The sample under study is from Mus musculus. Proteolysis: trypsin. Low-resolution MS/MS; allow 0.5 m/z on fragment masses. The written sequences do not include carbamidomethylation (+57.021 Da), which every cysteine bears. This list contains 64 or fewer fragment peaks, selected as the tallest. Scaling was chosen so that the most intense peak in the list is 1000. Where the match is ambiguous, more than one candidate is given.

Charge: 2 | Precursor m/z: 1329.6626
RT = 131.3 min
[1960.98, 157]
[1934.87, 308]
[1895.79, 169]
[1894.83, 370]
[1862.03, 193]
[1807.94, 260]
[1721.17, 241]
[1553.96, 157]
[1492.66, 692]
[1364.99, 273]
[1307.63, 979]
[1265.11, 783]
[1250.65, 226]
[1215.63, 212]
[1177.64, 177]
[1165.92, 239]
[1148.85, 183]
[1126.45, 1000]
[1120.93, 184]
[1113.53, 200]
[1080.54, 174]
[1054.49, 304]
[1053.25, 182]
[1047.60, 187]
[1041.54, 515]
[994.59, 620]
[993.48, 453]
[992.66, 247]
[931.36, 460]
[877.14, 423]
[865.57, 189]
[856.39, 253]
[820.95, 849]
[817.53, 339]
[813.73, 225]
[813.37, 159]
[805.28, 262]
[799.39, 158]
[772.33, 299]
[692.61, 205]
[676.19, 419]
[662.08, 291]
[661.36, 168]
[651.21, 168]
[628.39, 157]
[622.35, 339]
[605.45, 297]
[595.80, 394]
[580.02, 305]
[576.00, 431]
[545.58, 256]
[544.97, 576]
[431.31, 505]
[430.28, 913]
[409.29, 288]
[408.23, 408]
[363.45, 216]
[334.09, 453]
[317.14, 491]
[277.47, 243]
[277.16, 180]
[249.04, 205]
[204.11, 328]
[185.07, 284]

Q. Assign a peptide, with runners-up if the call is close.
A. YLMWGLSSDLWGEKPNTSYIIGK
ID confidence: almost certain

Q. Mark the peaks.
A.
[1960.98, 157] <b(17)-H2O>
[1934.87, 308] <?>
[1895.79, 169] <y(17) isotope>
[1894.83, 370] <y(17)>
[1862.03, 193] <?>
[1807.94, 260] <y(16)>
[1721.17, 241] <?>
[1553.96, 157] <?>
[1492.66, 692] <y(13)>
[1364.99, 273] <?>
[1307.63, 979] <?>
[1265.11, 783] <?>
[1250.65, 226] <?>
[1215.63, 212] <?>
[1177.64, 177] <?>
[1165.92, 239] <?>
[1148.85, 183] <?>
[1126.45, 1000] <y(20) 2+>
[1120.93, 184] <?>
[1113.53, 200] <?>
[1080.54, 174] <?>
[1054.49, 304] <?>
[1053.25, 182] <b(9)>
[1047.60, 187] <?>
[1041.54, 515] <?>
[994.59, 620] <?>
[993.48, 453] <?>
[992.66, 247] <y(9)>
[931.36, 460] <?>
[877.14, 423] <?>
[865.57, 189] <?>
[856.39, 253] <?>
[820.95, 849] <?>
[817.53, 339] <?>
[813.73, 225] <?>
[813.37, 159] <?>
[805.28, 262] <?>
[799.39, 158] <?>
[772.33, 299] <?>
[692.61, 205] <?>
[676.19, 419] <?>
[662.08, 291] <?>
[661.36, 168] <?>
[651.21, 168] <b(5)>
[628.39, 157] <?>
[622.35, 339] <?>
[605.45, 297] <?>
[595.80, 394] <?>
[580.02, 305] <?>
[576.00, 431] <?>
[545.58, 256] <?>
[544.97, 576] <?>
[431.31, 505] <?>
[430.28, 913] <y(4)>
[409.29, 288] <?>
[408.23, 408] <b(3)>
[363.45, 216] <?>
[334.09, 453] <?>
[317.14, 491] <y(3)>
[277.47, 243] <?>
[277.16, 180] <b(2)>
[249.04, 205] <a(2)>
[204.11, 328] <y(2)>
[185.07, 284] <?>

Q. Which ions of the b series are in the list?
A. b2, b3, b5 and b9.

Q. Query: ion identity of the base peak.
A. You are looking at y(20) 2+ at m/z 1126.45, which corresponds to the last 20 residues (WGLSSDLWGEKPNTSYIIGK), charge 2+.

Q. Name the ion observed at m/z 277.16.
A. The signal at m/z 277.16 is annotated b(2): the first 2 residues (YL), charge 1+.